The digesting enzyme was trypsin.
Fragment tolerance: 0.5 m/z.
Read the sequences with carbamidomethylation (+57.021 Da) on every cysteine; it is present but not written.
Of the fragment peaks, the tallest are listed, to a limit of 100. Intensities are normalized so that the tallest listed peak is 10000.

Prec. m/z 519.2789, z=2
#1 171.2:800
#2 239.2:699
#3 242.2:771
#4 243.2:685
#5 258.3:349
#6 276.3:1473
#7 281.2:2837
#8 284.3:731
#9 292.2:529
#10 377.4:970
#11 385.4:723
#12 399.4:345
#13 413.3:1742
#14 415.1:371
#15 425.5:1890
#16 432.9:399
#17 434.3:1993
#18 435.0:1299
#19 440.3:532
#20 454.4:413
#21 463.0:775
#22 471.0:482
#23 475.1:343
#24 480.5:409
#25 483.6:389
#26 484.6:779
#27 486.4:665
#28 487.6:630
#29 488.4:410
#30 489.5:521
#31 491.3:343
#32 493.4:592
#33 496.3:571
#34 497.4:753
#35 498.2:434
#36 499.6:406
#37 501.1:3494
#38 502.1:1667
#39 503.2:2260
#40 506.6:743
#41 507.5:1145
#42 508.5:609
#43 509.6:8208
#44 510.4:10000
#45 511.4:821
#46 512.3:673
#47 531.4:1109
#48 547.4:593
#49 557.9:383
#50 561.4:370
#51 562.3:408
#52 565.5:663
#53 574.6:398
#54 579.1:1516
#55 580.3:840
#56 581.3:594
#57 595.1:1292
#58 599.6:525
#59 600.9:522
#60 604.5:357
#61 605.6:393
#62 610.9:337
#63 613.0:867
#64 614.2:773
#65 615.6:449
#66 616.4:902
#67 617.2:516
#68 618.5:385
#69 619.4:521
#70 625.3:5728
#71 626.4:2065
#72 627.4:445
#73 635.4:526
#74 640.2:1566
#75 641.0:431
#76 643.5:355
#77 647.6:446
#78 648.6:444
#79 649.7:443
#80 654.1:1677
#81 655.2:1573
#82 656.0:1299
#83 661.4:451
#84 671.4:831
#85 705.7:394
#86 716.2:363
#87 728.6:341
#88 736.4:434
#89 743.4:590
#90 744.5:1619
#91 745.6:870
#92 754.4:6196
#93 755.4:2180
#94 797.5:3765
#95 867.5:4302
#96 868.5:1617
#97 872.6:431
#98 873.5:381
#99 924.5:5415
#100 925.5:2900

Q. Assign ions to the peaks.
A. 276.3 y2; 377.4 y3; 625.3 y5; 754.4 y6; 867.5 y7; 434.3 y7^2; 924.5 y8; 171.2 b2; 284.3 b3; 413.3 b4; 661.4 b6; 736.4 y6-18; 496.3 b5-18; 643.5 b6-18; 510.4 prec-18^2; 626.4 y5 iso1; 755.4 y6 iso1; 868.5 y7 iso1; 925.5 y8 iso1

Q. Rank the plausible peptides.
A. IGLETFTEK (very strong)

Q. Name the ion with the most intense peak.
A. m/z 510.4 = prec-18^2; the whole peptide after loss of water.

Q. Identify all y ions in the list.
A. y2, y3, y5, y6, y7 and y8.

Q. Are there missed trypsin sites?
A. No.